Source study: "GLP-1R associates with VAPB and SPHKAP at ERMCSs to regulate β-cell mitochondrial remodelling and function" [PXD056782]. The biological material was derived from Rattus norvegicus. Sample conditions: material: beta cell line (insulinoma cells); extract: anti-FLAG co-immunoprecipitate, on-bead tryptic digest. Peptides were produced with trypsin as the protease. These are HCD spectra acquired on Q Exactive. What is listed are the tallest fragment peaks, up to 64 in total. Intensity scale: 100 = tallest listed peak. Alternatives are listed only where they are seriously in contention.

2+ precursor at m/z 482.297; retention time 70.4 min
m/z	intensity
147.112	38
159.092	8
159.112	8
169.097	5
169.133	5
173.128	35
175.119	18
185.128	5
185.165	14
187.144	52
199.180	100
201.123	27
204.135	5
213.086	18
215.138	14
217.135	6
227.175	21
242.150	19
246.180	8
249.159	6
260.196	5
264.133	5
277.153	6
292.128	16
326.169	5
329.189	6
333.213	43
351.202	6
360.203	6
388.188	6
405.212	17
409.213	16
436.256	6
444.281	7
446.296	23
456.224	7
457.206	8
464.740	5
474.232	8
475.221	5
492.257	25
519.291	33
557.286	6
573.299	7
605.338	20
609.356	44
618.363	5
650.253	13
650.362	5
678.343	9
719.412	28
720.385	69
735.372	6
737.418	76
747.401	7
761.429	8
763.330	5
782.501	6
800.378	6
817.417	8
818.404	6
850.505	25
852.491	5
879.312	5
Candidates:
* LLQYLSVK	very high
Modifications: none | Molecular formula: C46H78N10O12 | Calculated mass: 962.5801 Da | Matched intensity: 60% | Bond coverage: 7 of 7 | Source protein: Myotubularin related protein 14 (Mtmr14, D3ZMA2) | Protein positions: 201-208 | Species: Rattus norvegicus
Identified fragments: 147.112 is y1, 173.128 is internal LS-CO, 199.180 is a2, 201.123 is internal LS, 215.138 is y4-NH3++, 227.175 is b2, 242.150 is internal LQ, 246.180 is y2, 249.159 is internal YL-CO, 264.133 is internal QY-CO, 277.153 is internal YL, 292.128 is internal QY, 333.213 is y3, 360.203 is y6-H2O++, 405.212 is internal LQY, 446.296 is y4, 609.356 is y5, 719.412 is y6-H2O, 720.385 is y6-NH3, 737.418 is y6, 850.505 is y7